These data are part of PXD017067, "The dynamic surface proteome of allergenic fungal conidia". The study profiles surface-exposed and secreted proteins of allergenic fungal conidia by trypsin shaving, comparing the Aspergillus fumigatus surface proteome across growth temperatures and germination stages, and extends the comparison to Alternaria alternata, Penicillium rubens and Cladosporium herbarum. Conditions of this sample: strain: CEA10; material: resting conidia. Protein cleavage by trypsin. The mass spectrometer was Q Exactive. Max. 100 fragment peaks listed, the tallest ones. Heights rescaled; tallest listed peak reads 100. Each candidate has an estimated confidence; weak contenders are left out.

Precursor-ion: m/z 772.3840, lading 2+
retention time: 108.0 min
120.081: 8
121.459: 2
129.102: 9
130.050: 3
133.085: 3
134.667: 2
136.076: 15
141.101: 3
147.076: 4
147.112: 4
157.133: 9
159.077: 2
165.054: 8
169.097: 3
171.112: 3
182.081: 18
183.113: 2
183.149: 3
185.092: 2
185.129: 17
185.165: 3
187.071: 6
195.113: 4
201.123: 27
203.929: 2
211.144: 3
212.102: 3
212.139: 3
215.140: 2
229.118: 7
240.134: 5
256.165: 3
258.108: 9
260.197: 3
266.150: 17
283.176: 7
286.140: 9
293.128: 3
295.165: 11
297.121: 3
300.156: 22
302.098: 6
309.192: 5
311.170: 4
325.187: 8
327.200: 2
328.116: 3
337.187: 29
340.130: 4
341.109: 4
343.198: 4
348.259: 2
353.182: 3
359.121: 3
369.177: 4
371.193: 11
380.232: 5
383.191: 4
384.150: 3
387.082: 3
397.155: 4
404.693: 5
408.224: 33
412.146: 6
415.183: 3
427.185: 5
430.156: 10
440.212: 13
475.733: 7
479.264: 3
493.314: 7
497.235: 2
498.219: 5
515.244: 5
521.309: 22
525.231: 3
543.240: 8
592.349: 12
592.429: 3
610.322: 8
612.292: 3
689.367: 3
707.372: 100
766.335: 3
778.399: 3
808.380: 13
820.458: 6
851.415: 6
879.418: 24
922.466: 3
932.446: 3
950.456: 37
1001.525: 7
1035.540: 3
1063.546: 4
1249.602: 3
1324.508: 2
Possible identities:
- IGDEGAPPAAALADIY 0.99
Formula: C69H106N16O24
Calculated mass: 1542.7566 Da
Mass error: -2.0 ppm
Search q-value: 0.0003
From protein: SnoaL-like domain-containing protein (AFUA_4G09280, Q4WPH5)
Position in protein: 124-139
Observed mass: 1542.753 Da
Residues whose order the peaks leave open: I1-G2, G5-A6, P7-A9, A13-D14
Peak labels:
  136.076 imm(Y)
  171.112 b2
  182.081 y1
  240.134 int. PAA
  256.165 int. AAL
  258.108 int. EGA
  266.150 int. APP
  286.140 b3
  295.165 y2
  300.156 int. LAD
  302.098 int. GDE
  311.170 int. PAAA
  327.200 int. AAAL
  337.187 int. APPA
  359.121 int. GDEG
  371.193 int. ALAD
  408.224 int. PPAAA
  415.183 b4
  515.244 a6
  521.309 int. PPAAAL
  525.231 b6-H2O
  543.240 b6
  808.380 b9
  879.418 b10
  922.466 a11
  932.446 b11-H2O
  950.456 b11
  1001.525 y10
  1035.540 a12
  1063.546 b12
  1249.602 b14